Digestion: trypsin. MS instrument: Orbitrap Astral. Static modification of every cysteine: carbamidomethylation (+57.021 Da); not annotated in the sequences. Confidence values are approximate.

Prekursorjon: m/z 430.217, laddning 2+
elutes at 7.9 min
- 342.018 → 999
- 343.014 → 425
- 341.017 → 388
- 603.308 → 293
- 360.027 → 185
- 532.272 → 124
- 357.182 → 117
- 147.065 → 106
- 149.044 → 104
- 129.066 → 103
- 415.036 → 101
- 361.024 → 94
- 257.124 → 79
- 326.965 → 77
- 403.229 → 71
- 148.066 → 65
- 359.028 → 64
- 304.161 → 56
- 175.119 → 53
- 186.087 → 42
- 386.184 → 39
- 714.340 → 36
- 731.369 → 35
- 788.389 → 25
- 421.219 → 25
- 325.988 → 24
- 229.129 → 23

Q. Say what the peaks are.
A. 175.119 [y1 +R]; 304.161 [y2 +E]; 403.229 [y3 +V]; 532.272 [y4 +E]; 603.308 [y5 +A]; 731.369 [y6 +Q]; 788.389 [y7 +G]; 129.066 [b2 +AG]; 257.124 [b3 +Q]; 714.340 [y6-NH3]; 357.182 [y6-H2O++]; 386.184 [y7-NH3++]; 229.129 [a3]

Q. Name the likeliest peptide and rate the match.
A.
#1 AGQAEVER - very strong, 99%

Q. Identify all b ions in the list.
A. b2 and b3.

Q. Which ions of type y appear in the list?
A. y1, y2, y3, y4, y5, y6 and y7.